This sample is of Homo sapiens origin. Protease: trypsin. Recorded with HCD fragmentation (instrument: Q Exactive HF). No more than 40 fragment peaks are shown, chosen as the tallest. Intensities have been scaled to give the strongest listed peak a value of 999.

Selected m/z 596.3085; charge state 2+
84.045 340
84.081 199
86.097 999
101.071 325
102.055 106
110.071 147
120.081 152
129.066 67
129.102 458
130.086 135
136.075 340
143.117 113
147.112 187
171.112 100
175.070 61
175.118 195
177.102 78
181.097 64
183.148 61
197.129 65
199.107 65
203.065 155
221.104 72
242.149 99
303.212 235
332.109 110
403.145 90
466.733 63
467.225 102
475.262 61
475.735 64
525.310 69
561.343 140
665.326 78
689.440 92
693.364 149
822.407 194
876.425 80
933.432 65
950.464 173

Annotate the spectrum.
E-H2O immonium	84.045
K-NH3 immonium	84.081
L/I immonium	86.097
a2	101.071
E immonium	102.055
F immonium	120.081
b2	129.066
int GI-CO	143.117
int GI	171.112
y1	175.118
b3	242.149
y2	303.212
y7-H2O²⁺	466.733
y7-NH3²⁺	467.225
y7²⁺	475.735
y5	693.364
y6	822.407
y7-NH3	933.432
y7	950.464

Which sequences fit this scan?
- AGIQEFQDKR | 99%